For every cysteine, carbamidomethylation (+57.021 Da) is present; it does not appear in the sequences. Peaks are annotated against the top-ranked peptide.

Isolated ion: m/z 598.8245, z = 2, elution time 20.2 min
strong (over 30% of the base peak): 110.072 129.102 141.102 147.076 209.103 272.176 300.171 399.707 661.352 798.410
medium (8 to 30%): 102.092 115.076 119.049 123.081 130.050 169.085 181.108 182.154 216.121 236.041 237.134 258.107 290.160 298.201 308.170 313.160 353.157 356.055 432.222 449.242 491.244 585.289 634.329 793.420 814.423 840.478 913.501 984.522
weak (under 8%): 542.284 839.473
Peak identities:
mz,ion
110.072,imm H
130.050,y1-NH3
147.076,y1
237.134,internal-VH
258.107,y2-H2O
272.176,a2
300.171,b2
308.170,internal-HGL
399.707,y7++
449.242,y8++
491.244,y4
542.284,y9++
661.352,y6
798.410,y7
Assignment: LWVHGLSKEQ
Confidence: 99%
Modifications: none | Calculated monoisotopic mass: 1195.6350 Da | Matched intensity: 49% | Observed mass: 1195.634 Da | Order not fixed by the main ion series: G5-L6, S7-E9

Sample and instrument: This one is from Homo sapiens. Experimental condition: material: ejaculated spermatozoa. Note that fragmentation was by HCD.